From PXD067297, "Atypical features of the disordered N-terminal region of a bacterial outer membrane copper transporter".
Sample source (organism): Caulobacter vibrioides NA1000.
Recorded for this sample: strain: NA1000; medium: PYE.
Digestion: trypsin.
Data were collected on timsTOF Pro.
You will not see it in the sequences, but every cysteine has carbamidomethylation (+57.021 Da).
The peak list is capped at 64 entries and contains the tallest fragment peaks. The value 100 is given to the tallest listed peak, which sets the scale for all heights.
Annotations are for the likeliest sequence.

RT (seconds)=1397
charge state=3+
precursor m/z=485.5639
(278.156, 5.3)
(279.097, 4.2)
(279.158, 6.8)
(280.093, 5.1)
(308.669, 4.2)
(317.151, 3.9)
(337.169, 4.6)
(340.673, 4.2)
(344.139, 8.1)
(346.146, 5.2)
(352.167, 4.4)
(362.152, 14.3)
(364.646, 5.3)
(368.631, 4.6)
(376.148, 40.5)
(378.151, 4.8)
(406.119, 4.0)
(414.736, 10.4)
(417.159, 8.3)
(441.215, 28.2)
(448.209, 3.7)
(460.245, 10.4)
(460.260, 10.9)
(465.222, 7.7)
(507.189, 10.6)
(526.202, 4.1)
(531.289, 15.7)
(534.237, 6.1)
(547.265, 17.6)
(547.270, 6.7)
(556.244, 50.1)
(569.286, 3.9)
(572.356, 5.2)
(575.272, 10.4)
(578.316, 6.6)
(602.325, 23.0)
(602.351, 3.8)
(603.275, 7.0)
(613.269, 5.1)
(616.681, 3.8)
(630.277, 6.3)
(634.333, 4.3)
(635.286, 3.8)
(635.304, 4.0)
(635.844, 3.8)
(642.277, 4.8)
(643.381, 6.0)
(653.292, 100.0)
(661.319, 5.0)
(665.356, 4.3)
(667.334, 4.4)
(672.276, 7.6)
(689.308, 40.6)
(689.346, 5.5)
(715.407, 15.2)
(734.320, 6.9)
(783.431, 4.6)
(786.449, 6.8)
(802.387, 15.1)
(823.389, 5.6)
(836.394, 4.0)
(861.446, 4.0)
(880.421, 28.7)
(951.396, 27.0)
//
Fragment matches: 278.156 is y2 | 279.097 is internal-DY | 362.152 is b3 | 376.148 is internal-PDY | 441.215 is y3 | 507.189 is internal-PDYM | 547.270 is y10 2+ | 556.244 is y4 | 575.272 is b5 | 635.286 is y5-H2O | 653.292 is y5 | 672.276 is b7-NH3 | 689.308 is b7 | 802.387 is b8 | 823.389 is y7 | 880.421 is y8
Proposed peptide: SHHNVGGLPDYMK
Assignment confidence: 0.99
Modifications: none
Calculated monoisotopic mass: 1453.6772 Da
Matched intensity: 53%
Cleavages seen: 8 of 12
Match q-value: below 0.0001
Order taken from the database: S1-H3, N4-V5, M12-K13